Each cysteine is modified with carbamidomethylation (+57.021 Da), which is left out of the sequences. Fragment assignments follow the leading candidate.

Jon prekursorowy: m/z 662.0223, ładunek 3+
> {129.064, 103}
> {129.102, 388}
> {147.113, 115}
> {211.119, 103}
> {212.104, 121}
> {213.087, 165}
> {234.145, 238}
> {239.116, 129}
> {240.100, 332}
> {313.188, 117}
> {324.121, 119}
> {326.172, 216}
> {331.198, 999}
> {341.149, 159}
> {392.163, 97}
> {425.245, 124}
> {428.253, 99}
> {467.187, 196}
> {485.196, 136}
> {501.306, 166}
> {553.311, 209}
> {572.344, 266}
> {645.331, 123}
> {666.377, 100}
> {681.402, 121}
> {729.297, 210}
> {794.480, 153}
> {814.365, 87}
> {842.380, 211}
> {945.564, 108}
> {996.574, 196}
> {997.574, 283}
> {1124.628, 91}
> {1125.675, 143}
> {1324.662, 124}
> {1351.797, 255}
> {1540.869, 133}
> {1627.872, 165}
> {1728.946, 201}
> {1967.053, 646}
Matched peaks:
mz,ion
147.113,y1+
234.145,y2+
331.198,y3+
501.306,y5+
572.344,y6+
996.574,y10+
1351.797,y14+
129.102,y1-H2O+
313.188,y3-H2O+
239.116,b2-H2O+
240.100,b2-NH3+
341.149,b3-NH3+
485.196,b5-NH3+
729.297,b8-H2O+
842.380,b9-H2O+
213.087,internal PD
326.172,internal PDL
Suggested sequence: QQTSGMGGIKPDLVAGIPSK
ID confidence: probable
Alternative assignments: nothing close
Error: -0.4 ppm | Explained intensity: 54% | Cleavages seen: 7 of 19 | Order not fixed by the main ion series: Q1-M6, G7-K10, P11-V14, G16-I17

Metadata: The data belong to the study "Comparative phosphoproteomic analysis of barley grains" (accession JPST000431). Recorded for this sample: organism: Hordeum vulgare; material: seed embryo; extract: phosphopeptide enrichment (HAMMOC). Enzyme used for proteolysis: trypsin. Acquisition was done on TripleTOF 5600.